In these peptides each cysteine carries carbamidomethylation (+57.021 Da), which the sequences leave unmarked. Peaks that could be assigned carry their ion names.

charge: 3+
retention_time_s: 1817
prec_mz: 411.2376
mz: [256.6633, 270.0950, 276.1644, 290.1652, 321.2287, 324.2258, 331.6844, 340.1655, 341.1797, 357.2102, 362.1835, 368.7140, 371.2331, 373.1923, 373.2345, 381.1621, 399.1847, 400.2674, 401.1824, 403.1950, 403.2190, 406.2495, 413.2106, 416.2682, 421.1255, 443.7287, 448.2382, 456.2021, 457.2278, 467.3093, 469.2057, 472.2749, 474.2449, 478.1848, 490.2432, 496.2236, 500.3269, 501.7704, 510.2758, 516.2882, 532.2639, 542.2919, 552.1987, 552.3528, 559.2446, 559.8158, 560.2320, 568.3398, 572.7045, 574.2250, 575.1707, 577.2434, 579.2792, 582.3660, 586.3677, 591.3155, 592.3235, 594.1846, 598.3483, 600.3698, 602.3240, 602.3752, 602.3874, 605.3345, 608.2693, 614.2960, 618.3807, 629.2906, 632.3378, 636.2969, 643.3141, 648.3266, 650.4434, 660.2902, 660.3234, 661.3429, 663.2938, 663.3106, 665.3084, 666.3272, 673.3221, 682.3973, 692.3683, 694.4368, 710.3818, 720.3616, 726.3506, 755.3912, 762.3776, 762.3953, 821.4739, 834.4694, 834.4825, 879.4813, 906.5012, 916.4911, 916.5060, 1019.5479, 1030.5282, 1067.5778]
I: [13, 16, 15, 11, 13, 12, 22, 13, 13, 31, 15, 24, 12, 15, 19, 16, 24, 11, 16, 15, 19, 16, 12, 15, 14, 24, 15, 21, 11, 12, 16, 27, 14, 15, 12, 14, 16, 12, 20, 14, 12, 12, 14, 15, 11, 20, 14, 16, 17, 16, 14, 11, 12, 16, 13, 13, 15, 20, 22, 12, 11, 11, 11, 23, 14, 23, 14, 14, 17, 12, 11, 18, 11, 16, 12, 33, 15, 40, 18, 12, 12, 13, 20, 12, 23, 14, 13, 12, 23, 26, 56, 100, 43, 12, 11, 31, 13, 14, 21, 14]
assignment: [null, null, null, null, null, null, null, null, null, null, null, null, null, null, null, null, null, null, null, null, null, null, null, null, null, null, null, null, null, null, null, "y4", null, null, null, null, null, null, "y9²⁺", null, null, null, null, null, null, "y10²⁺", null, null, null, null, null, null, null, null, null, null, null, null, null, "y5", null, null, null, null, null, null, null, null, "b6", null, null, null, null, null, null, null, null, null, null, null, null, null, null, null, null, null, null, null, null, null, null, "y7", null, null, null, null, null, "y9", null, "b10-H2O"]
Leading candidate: IVNASFKDLPK (0.90)
Modified residues: none
Formula: C57H94N14O16
Precursor error: -5.1 ppm
Matched intensity: 13%
Cleavages seen: 5 of 10
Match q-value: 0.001
Source protein: Leucine-rich repeat domain-containing protein (D1632_07175, A0A3M7LBI9)
Protein's organism: Chryseobacterium nematophagum
Precursor neutral mass: 1230.691 Da

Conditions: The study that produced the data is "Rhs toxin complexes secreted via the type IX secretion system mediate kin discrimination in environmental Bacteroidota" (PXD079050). Organism of origin: Chryseobacterium nematophagum. Experimental condition: material: culture supernatant (secreted proteins); time: overnight culture; extract: TCA precipitation. Enzyme: trypsin. MS used: timsTOF HT.